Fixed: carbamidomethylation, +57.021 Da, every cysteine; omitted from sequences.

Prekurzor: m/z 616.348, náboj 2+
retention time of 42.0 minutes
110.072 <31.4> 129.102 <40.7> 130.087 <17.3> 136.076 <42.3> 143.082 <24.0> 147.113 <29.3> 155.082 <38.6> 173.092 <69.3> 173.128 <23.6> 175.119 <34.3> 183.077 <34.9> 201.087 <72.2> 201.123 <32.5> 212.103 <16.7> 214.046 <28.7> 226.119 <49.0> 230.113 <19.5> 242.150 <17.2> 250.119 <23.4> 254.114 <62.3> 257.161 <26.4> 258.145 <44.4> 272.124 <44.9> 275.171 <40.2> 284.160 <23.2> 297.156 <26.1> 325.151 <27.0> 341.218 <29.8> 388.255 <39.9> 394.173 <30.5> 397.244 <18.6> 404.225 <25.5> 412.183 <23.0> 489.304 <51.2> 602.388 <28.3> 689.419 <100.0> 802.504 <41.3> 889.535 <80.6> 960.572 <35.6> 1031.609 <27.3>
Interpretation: EAAASLSLTLQK
Est. probability: 0.99
Calculated monoisotopic mass: 1230.6820 Da | Cleavages seen: 10 of 11 | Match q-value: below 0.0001 | Species: Homo sapiens | Precursor neutral mass: 1230.681 Da
Explained peaks: 689.42 y6; 889.54 y8; 201.09 b2; 173.09 a2; 254.11 b3-18; 489.30 y4; 272.12 b3; 258.15 y2-17; 802.50 y7; 129.10 y1-18; 275.17 y2; 388.26 y3; 960.57 y9; 183.08 b2-18; 201.12 int(SL); 147.11 y1; 602.39 y5; 1031.61 y10; 325.15 b4-18; 257.16 y2-18; 143.08 int(AA); 173.13 int(SL-28); 412.18 b5-18; 230.11 int(AAS); 130.09 y1-17; 242.15 int(LQ); 212.10 int(AAS-18)

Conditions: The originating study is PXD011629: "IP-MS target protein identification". Conditions of this sample: material: SDS-PAGE gel band of immunoprecipitate; treatment: immunoprecipitation with monoclonal antibody; extract: antibody pull-down, in-gel digest. The sample was digested using trypsin. Fragmentation: HCD.